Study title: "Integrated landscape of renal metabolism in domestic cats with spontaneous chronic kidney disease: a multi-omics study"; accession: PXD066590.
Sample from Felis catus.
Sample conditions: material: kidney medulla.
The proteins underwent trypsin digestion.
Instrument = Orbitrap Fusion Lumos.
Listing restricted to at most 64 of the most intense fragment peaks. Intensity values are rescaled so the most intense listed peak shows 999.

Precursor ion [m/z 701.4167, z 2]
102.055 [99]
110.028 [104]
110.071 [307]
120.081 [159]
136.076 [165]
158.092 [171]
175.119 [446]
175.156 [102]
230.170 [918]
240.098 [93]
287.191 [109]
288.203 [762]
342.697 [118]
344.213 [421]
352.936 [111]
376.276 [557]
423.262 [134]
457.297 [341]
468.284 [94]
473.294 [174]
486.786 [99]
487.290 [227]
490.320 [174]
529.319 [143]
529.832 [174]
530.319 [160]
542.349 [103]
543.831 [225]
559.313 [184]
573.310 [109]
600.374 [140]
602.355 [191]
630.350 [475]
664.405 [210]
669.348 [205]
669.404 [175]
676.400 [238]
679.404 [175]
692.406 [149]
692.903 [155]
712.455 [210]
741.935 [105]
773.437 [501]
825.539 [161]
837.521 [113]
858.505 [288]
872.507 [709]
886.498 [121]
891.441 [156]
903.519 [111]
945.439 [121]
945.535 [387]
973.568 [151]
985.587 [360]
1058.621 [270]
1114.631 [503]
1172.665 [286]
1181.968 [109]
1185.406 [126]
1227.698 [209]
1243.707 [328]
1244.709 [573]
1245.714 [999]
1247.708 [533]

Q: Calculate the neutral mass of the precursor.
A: Using (m/z − 1.00728) × 2, the mass is 1400.819 Da.

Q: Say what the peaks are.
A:
y1 +R: 175.12
y2 +L: 288.20
y8: 858.51
y9 +S: 945.54
y10 +L: 1058.62
b1 +[TMT6plex]-N: 344.21
b2 +L: 457.30
b6: 773.44
b7 +V: 872.51
b8 +L: 985.59
b9 +E: 1114.63
y1-NH3: 158.09
p-H2O^2: 692.41
p-NH3^2: 692.90
immonium E: 102.06
cleaved tag: 230.17

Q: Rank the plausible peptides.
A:
#1 [TMT6plex]-NLSGTAVLELR, 0.99

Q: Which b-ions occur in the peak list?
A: b1, b2, b6, b7, b8 and b9.

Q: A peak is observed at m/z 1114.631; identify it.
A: mz=1114.631; ion=b9; description=the first 9 residues (NLSGTAVLE), charge 1+

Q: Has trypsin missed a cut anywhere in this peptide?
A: None were missed.

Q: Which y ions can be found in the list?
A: y1, y2, y8, y9 and y10.